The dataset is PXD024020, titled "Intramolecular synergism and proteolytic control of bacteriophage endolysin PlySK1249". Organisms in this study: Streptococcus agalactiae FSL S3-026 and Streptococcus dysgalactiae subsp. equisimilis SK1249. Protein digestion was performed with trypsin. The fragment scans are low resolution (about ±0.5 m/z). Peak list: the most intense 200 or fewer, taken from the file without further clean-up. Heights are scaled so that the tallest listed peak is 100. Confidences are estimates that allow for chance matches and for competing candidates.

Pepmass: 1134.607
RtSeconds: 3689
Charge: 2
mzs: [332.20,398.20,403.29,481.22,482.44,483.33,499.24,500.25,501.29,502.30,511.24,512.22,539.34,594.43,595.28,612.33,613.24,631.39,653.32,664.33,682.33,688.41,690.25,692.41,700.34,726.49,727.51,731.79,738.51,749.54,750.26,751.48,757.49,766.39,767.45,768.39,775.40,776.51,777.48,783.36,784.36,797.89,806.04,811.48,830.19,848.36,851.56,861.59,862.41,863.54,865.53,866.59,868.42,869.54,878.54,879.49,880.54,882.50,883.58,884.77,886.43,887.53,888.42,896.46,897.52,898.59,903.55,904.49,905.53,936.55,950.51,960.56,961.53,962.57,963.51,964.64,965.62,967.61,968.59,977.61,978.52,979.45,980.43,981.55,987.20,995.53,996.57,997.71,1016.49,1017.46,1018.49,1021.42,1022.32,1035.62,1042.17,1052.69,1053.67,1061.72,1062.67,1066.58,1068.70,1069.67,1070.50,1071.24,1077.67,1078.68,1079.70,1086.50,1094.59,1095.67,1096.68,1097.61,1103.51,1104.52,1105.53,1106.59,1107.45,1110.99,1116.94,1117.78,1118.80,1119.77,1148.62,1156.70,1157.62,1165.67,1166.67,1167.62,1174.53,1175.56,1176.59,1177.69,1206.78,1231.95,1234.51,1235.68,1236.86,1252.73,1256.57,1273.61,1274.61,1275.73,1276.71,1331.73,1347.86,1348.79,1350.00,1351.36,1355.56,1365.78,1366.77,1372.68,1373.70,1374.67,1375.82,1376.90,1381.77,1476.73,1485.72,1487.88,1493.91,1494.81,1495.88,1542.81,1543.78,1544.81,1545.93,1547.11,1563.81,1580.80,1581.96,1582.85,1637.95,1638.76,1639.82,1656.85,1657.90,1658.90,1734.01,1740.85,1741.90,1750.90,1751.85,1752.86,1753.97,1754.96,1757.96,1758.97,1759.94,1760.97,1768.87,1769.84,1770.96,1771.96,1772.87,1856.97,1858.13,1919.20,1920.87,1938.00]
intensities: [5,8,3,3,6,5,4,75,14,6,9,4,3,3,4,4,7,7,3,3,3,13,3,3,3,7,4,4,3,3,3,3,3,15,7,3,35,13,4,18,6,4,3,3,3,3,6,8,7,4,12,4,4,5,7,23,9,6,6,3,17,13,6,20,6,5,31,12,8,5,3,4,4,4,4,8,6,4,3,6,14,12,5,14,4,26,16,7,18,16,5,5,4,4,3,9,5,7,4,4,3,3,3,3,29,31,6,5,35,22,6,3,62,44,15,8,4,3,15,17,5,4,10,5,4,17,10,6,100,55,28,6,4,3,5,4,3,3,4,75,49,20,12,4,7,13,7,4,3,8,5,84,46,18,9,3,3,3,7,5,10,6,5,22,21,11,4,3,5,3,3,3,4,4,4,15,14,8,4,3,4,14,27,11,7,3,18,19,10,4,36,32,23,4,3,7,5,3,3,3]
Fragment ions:
| m/z | ion |
|---|---|
| 332.20 | y3 +QGK |
| 403.29 | y4 +A |
| 500.25 | y5 +P |
| 631.39 | y6 +M |
| 688.41 | y7 +G |
| 775.40 | y8 +S |
| 903.55 | y9 +Q |
| 1016.49 | y10 +I |
| 1103.51 | y11 +S |
| 1174.53 | y12 +A |
| 1273.61 | y13 +V |
| 1372.68 | y14 +V |
| 1485.72 | y15 +I |
| 1542.81 | y16 +G |
| 1656.85 | y17 +N |
| 1757.96 | y18 +T |
| 1856.97 | y19 +V |
| 511.24 | b5 |
| 612.33 | b6 +T |
| 726.49 | b7 +N |
| 783.36 | b8 +G |
| 896.46 | b9 +I |
| 995.53 | b10 +V |
| 1094.59 | b11 +V |
| 1165.67 | b12 +A |
| 1252.73 | b13 +S |
| 1365.78 | b14 +I |
| 1493.91 | b15 +Q |
| 1580.80 | b16 +S |
| 1637.95 | b17 +G |
| 1768.87 | b18 +M |
| 613.24 | y6-H2O |
| 886.43 | y9-NH3 |
| 1086.50 | y11-NH3 |
| 1256.57 | y13-NH3 |
| 595.28 | b6-NH3 |
| 766.39 | b8-NH3 |
| 878.54 | b9-H2O |
| 978.52 | b10-NH3 |
| 1077.67 | b11-NH3 |
| 1148.62 | b12-NH3 |
| 1348.79 | b14-NH3 |
| 1476.73 | b15-NH3 |
| 1563.81 | b16-NH3 |
| 1750.90 | b18-H2O |
| 1751.85 | b18-NH3 |
| 868.42 | a9 |
| 967.61 | a10 |
| 879.49 | b9-NH3 or y18 2+ |
| 501.29 | y5 isotope |
| 512.22 | b5 isotope |
| 727.51 | b7 isotope |
| 767.45 | b8-NH3 isotope |
| 776.51 | y8 isotope |
| 784.36 | b8 isotope |
| 887.53 | y9-NH3 isotope |
| 897.52 | b9 isotope |
| 904.49 | y9 isotope |
| 996.57 | b10 isotope |
| 1095.67 | b11 isotope |
| 1104.52 | y11 isotope |
| 1166.67 | b12 isotope |
| 1175.56 | y12 isotope |
| 1274.61 | y13 isotope |
| 1366.77 | b14 isotope |
| 1373.70 | y14 isotope |
| 1494.81 | b15 isotope |
| 1543.78 | y16 isotope |
| 1581.96 | b16 isotope |
| 1657.90 | y17 isotope |
| 1752.86 | b18-NH3 isotope |
| 1758.97 | y18 isotope |
| 1769.84 | b18 isotope |
| 1858.13 | y19 isotope |
Peptide: IPSNVTNGIVVASIQSGMPAQGK
Posterior probability: 99%
Formula: C97H166N28O32S; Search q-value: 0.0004